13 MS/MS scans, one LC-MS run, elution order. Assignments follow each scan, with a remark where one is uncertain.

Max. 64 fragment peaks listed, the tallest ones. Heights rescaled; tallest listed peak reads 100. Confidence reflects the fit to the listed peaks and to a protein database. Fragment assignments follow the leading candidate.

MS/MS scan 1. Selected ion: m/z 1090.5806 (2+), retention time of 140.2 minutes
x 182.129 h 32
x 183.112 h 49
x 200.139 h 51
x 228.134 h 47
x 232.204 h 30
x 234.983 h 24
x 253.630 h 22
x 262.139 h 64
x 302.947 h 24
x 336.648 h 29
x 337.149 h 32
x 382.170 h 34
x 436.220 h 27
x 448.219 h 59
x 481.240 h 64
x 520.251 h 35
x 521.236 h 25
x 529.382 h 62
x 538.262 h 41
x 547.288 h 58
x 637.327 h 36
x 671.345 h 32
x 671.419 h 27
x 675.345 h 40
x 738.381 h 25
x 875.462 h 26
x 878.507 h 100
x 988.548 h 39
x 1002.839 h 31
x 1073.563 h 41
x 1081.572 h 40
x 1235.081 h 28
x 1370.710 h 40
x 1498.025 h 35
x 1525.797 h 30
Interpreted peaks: a2 = 200.139, b2 = 228.134, y2 = 262.139, b4-17 = 382.170, y3 = 448.219, b5-17 = 481.240, b6-17 = 538.262, y4 = 547.288, b7-17 = 637.327, y5 = 675.345, y7 = 875.462, y8 = 988.548, parent-17(2+) = 1081.572, y13 = 1525.797
Likeliest peptide: QVGNVGVLDAHTLTVQVWDK with an M+1 precursor
Posterior probability: 0.90
Alternative assignments: none

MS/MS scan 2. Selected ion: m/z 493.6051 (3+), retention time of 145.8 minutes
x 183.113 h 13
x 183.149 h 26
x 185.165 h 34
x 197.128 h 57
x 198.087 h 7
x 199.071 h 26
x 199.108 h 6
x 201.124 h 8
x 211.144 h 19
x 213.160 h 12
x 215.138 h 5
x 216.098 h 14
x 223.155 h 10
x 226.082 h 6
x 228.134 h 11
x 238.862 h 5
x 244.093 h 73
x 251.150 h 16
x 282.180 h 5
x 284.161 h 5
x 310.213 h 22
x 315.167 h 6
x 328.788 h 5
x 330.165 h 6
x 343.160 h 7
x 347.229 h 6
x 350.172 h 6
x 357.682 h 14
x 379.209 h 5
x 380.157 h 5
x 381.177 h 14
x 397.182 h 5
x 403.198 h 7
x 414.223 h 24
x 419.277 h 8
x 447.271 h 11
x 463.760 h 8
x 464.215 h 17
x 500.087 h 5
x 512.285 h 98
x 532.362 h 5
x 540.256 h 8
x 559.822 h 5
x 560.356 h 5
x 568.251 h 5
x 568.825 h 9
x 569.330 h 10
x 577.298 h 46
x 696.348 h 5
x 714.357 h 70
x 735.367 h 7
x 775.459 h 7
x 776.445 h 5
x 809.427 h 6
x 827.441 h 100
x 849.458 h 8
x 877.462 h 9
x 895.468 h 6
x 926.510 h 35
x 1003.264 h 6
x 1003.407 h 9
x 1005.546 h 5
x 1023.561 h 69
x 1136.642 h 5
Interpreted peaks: LP-28 internal = 183.149, VL-28 internal = 185.165, PV internal = 197.128, LP internal = 211.144, VL internal = 213.160, a3 = 216.098, LH-28 internal = 223.155, b3-18 = 226.082, GAV internal = 228.134, b3 = 244.093, LH internal = 251.150, VLP internal = 310.213, a4 = 315.167, b4 = 343.160, y3-17 = 350.172, y6(2+) = 357.682, y7(2+) = 414.223, PVLH internal = 447.271, y8(2+) = 463.760, y4 = 464.215, y9(2+) = 512.285, PVLHL internal = 560.356, y10(2+) = 568.825, y10(2+) 13C = 569.330, y5 = 577.298, y6 = 714.357, y7 = 827.441, y8 = 926.510, y9 = 1023.561, y10 = 1136.642
Likeliest peptide: DGAVLPVLHLN[-17.0265]GYK
Posterior probability: 0.65
Alternative assignments: none

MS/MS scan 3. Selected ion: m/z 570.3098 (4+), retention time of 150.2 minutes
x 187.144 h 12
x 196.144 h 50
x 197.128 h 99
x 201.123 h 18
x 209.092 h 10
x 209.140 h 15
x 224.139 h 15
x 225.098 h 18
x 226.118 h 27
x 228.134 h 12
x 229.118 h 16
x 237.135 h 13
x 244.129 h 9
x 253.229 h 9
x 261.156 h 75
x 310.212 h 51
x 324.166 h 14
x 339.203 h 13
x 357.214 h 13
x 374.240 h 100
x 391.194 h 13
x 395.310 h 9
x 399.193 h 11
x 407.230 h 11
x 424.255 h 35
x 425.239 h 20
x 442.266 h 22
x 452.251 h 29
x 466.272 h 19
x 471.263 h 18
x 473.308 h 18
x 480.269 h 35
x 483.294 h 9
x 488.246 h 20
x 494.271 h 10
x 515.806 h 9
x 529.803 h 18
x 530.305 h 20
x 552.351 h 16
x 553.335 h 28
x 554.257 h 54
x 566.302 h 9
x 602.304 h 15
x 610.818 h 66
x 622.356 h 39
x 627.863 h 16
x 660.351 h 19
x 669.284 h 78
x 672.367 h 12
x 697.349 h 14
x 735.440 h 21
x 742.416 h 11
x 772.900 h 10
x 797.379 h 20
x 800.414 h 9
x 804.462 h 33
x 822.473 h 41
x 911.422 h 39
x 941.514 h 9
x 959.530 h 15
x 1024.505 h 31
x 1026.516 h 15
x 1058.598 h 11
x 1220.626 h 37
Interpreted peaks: VP internal = 197.128, LD-28 internal = 201.123, HV-28 internal = 209.140, b2-18 = 224.139, LN internal = 228.134, LD internal = 229.118, HV internal = 237.135, KD internal = 244.129, PVL internal = 310.212, y3 = 391.194, y6(2+) = 399.193, PVLN internal = 424.255, b4-18 = 452.251, b9-18(2+) = 471.263, b9(2+) = 480.269, b10(2+) = 529.803, b10(2+) 13C = 530.305, PVLNK internal = 552.351, y4 = 554.257, y10-17(2+) = 602.304, y10(2+) = 610.818, b6-18 = 622.356, b12(2+) = 627.863, y11(2+) = 660.351, y5 = 669.284, b7-18 = 735.440, y6 = 797.379, b8-18 = 804.462, b8 = 822.473, y7 = 911.422, b9-18 = 941.514, b9 = 959.530, y8 = 1024.505, b10 = 1058.598, y10 = 1220.626
Likeliest peptide: QILDLGLS[-18.0106]HVPVLNKDYTDR
Posterior probability: 0.50
Alternative assignments: QILD[-18.0106]LGLSHVPVLNKDYTDR, 0.30

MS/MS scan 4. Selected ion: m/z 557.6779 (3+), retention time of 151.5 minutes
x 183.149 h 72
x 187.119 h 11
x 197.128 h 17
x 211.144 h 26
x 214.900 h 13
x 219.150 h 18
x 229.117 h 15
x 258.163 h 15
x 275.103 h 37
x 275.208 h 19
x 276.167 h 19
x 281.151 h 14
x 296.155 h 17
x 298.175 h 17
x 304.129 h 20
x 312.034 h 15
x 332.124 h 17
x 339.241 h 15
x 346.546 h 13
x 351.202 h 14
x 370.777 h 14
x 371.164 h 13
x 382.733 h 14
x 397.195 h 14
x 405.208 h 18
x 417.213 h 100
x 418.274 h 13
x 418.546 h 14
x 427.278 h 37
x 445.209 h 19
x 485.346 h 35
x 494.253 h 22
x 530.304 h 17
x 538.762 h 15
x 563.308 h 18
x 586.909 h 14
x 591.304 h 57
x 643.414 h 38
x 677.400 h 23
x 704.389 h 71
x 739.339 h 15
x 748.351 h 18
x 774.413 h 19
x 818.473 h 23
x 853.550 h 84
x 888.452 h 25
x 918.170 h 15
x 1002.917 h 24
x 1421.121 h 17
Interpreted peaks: a2 = 183.149, b2 = 211.144, y2 = 275.208, PLS internal = 298.175, PLK internal = 339.241, y8-18(2+) = 418.274, y8(2+) = 427.278, y4 = 485.346, IWGH internal = 494.253, PIWGH internal = 591.304, y6 = 643.414, b6 = 704.389, y8 = 853.550
Likeliest peptide: IPIWGHIPLSAPLKK with an M+1 precursor
Posterior probability: 0.90
Alternative assignments: none

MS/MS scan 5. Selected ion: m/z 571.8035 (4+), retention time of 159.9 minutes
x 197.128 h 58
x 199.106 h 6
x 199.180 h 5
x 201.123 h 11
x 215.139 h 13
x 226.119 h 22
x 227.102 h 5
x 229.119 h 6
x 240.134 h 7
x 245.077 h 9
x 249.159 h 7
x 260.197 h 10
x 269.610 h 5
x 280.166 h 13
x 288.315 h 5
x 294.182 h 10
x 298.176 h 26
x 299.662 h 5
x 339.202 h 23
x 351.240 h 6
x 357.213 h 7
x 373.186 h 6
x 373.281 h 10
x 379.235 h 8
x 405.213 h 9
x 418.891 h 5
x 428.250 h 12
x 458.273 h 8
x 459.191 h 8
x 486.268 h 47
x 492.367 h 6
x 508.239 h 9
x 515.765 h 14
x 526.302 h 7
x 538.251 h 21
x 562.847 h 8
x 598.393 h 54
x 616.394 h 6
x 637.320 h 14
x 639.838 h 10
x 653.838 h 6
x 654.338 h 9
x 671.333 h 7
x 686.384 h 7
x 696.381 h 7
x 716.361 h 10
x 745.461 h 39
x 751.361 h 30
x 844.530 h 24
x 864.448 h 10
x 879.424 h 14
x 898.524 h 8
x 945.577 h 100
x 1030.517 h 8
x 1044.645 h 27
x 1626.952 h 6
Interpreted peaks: b2-18 = 240.134, y2 = 294.182, b3-18 = 339.202, b3 = 357.213, y3-18 = 405.213, b4 = 428.250, b9(2+) = 515.765, y4 = 538.251, y5 = 637.320, b11(2+) = 653.838, b11(2+) 13C = 654.338, PDKFDL internal = 716.361, y6 = 751.361, y7 = 864.448, b9 = 1030.517
Likeliest peptide: KEVAPDKFDLYLLNVDEFK with an M+1 precursor
Posterior probability: 0.99
Alternative assignments: none

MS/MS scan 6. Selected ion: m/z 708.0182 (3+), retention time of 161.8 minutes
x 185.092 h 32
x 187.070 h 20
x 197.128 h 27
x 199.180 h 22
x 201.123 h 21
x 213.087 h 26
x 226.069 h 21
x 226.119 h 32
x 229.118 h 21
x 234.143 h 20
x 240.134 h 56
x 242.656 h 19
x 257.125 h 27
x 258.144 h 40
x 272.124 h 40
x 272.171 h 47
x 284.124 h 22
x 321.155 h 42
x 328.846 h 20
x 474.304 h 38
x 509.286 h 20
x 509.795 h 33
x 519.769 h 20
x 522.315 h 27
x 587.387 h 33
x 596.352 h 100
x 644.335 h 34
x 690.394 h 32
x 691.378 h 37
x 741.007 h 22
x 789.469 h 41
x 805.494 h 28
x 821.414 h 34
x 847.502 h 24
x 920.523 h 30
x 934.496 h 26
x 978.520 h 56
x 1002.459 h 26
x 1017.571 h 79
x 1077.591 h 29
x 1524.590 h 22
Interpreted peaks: b3 = 272.124, y4 = 474.304, y9(2+) = 509.286, y5 = 587.387, y7 = 805.494, y8 = 920.523, y9 = 1017.571
Likeliest peptide: GVDYVYSTSMPDFALVTVR with an M+2 precursor
Posterior probability: 0.90
Alternative assignments: none

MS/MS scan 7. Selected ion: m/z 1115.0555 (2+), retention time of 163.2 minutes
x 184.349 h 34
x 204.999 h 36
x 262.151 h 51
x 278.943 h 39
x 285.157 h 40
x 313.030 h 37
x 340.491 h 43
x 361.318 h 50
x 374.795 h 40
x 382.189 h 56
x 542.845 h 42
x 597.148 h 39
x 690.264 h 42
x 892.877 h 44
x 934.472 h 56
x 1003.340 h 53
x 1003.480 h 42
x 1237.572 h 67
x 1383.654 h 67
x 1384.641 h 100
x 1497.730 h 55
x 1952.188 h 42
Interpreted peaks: y2 = 262.151, y9 = 934.472, y12 = 1237.572, y13 = 1384.641, y14 = 1497.730
Likeliest peptide: VVFDTGLLFSTDSATLNAN[+0.9840]SR
Posterior probability: 0.85
Alternative assignments: VVFDTGLLFSTDSATLN[+0.9840]ANSR, 0.05

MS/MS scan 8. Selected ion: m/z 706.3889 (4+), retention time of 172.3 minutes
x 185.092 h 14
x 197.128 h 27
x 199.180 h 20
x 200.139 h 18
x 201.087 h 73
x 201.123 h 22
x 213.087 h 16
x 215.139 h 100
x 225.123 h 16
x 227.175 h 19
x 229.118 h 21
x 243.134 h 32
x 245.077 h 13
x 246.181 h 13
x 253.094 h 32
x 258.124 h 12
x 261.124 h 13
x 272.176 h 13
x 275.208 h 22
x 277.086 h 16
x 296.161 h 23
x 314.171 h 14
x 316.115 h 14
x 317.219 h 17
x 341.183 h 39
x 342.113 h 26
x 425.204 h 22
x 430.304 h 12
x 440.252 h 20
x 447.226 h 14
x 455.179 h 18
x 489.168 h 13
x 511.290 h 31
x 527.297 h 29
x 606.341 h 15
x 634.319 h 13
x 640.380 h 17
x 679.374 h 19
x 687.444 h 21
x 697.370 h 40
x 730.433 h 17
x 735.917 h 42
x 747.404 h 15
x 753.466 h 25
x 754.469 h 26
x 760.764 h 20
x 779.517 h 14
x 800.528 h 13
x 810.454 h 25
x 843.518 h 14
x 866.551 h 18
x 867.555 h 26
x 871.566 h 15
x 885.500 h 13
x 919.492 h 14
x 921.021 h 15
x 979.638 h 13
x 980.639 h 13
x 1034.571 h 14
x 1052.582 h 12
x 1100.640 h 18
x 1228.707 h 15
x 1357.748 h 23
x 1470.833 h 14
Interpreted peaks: a2 = 215.139, b2-18 = 225.123, b2 = 243.134, y2 = 246.181, b3-18 = 296.161, b3 = 314.171, y3 = 317.219, PDK internal = 341.183, b4-18 = 425.204, y4 = 430.304, VPDK internal = 440.252, PDKVA internal = 511.290, y11-17(2+) = 606.341, y12(2+) = 679.374, y6 = 687.444, PDKVAW internal = 697.370, y13(2+) = 735.917, y20(3+) = 760.764, y7 = 800.528, y8 = 871.566, y15(2+) = 885.500, y16(2+) = 921.021, b10-18 = 1034.571, b10 = 1052.582, y10 = 1100.640, y11 = 1228.707, y12 = 1357.748, y13 = 1470.833
Likeliest peptide: ELAEVPDKVAWILEQNDAIKEIAVK with an M+1 precursor
Posterior probability: 0.99
Alternative assignments: none

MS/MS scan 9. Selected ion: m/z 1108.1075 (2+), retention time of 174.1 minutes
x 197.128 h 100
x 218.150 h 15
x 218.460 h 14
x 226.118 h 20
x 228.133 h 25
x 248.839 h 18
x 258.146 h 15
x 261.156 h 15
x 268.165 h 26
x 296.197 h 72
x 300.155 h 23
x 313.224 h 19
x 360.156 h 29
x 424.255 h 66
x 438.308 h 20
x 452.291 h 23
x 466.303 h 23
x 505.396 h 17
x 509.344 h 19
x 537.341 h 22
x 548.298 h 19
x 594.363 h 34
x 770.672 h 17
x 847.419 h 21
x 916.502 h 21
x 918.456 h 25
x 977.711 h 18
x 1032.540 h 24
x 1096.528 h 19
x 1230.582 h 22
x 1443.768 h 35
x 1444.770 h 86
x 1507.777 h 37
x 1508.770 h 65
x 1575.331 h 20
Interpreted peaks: y3 = 261.156, b3 = 268.165, a5 = 438.308, b5 = 466.303, y6 = 548.298, b6 = 594.363, y9-64 = 847.419, y10-64 = 918.456, y15-64 = 1443.768, y15-64 13C = 1444.770, y15 = 1507.777, y15 13C = 1508.770
Likeliest peptide: GIPVVQLPTTLLAM[+15.9949]TDSSIGGK with an M+1 precursor
Posterior probability: 0.85
Alternative assignments: none

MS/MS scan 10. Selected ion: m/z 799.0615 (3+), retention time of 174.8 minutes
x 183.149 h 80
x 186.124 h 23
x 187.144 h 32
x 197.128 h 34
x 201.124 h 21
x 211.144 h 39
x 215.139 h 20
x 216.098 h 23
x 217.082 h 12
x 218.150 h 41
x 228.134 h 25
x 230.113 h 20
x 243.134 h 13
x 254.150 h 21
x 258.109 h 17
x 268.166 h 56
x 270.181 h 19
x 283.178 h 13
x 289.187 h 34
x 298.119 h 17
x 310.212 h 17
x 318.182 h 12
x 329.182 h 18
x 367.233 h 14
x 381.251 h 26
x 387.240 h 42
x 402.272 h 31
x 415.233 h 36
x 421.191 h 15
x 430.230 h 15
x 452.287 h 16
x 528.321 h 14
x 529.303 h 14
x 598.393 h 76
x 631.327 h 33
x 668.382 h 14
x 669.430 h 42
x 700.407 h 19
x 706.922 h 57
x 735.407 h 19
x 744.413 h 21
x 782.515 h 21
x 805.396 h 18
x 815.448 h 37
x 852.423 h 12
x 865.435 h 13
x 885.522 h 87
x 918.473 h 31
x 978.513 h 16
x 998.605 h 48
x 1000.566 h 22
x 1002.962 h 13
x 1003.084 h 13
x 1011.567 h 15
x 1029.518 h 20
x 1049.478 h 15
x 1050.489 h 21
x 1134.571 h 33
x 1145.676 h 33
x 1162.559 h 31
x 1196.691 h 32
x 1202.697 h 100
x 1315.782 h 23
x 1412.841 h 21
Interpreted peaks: y2-17 = 201.124, y2 = 218.150, b2 = 230.113, y3-18 = 329.182, y7 = 805.396, y8 = 918.473, y9-17 = 1029.518, b8 = 1049.478, b8 13C = 1050.489, a9 = 1134.571, b9 = 1162.559
Likeliest peptide: TQSQDRWFIWQLSEELEAK with an M+1 precursor
Posterior probability: 0.85
Alternative assignments: none

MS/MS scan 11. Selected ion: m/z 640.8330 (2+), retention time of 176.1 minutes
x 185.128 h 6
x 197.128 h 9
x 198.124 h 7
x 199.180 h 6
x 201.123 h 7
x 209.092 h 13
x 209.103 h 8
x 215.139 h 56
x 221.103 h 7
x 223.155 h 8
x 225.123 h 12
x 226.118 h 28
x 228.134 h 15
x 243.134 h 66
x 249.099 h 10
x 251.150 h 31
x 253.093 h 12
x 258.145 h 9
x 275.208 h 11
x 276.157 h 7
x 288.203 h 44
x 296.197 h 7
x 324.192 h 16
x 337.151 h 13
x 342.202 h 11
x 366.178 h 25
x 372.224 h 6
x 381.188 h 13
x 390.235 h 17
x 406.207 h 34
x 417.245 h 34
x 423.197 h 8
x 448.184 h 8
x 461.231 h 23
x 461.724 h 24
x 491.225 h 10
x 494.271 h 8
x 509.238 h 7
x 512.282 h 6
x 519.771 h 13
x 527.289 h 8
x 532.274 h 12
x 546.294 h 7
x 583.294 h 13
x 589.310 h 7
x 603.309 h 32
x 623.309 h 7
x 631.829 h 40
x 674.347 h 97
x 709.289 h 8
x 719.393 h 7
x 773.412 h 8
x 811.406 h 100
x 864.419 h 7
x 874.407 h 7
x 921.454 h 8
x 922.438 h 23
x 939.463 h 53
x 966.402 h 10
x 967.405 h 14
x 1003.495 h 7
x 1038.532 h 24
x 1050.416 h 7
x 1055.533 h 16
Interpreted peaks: HA internal = 209.103, a2 = 215.139, b2-18 = 225.123, VQ internal = 228.134, b2 = 243.134, y2 = 288.203, b3-18 = 324.192, b3 = 342.202, y7(2+) = 406.207, y3 = 417.245, y8-18(2+) = 461.231, y8-17(2+) = 461.724, y9(2+) = 519.771, y4 = 532.274, b5-18 = 589.310, y5 = 603.309, parent-18(2+) = 631.829, y6 = 674.347, y7 = 811.406, b8 = 864.419, y8-18 = 921.454, y8-17 = 922.438, y8 = 939.463, y9 = 1038.532
Likeliest peptide: ELVQHAADELR
Posterior probability: 0.99
Alternative assignments: none

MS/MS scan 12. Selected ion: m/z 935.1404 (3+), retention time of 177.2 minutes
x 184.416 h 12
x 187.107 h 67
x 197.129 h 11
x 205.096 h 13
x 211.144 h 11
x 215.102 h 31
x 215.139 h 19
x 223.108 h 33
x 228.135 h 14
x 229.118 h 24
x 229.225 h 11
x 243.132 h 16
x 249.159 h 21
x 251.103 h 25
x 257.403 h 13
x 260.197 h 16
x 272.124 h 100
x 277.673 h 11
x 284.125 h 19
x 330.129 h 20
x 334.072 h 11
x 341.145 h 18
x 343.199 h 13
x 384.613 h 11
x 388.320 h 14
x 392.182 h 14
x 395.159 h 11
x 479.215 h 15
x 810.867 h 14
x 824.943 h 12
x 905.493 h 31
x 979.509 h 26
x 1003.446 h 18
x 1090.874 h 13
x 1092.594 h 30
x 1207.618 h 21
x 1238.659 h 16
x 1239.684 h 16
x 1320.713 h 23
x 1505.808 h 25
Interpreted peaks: y2 = 260.197, b3 = 272.124, DVD internal = 330.129, YLD internal = 392.182, SYLD internal = 479.215, y8 = 979.509, y9 = 1092.594, y10 = 1207.618, y11 = 1320.713, y13 = 1505.808
Likeliest peptide: GVDVSYLDVDAYGKIDLGQLEEYLK with an M+1 precursor
Posterior probability: 0.90
Alternative assignments: none

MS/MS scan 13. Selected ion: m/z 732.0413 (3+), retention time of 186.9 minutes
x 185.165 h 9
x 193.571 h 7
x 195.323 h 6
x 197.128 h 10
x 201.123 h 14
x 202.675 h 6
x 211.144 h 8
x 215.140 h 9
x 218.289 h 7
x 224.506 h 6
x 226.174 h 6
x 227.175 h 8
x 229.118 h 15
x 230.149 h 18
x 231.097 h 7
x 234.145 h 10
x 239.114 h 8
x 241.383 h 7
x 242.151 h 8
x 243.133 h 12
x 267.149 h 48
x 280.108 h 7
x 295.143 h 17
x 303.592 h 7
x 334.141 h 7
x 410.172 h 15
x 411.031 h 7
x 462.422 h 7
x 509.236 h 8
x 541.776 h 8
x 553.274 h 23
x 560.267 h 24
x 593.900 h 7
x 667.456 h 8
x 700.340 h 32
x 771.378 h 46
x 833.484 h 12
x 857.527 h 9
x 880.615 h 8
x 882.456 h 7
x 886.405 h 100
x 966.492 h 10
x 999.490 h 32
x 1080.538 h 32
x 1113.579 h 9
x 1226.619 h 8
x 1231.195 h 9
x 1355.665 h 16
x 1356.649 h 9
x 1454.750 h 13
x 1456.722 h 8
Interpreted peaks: VT internal = 201.123, II internal = 227.175, VE internal = 229.118, TK internal = 230.149, a2 = 267.149, b2 = 295.143, DAF internal = 334.141, b3 = 410.172, b4 = 509.236, y4 = 553.274, y5 = 700.340, y6 = 771.378, y7 = 886.405, b8 = 966.492, y8 = 999.490, b9 = 1080.538, y10 = 1226.619, y11 = 1355.665
Likeliest peptide: FFDVTKVENIIDAFYNTR with an M+2 precursor
Posterior probability: 0.99
Alternative assignments: none

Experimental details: Sample source (organism): Chlorobaculum tepidum TLS. Sample conditions: material: whole cell lysate; time: 40 hours post incubation. Digestion of the proteins employed trypsin. Acquired with HCD fragmentation.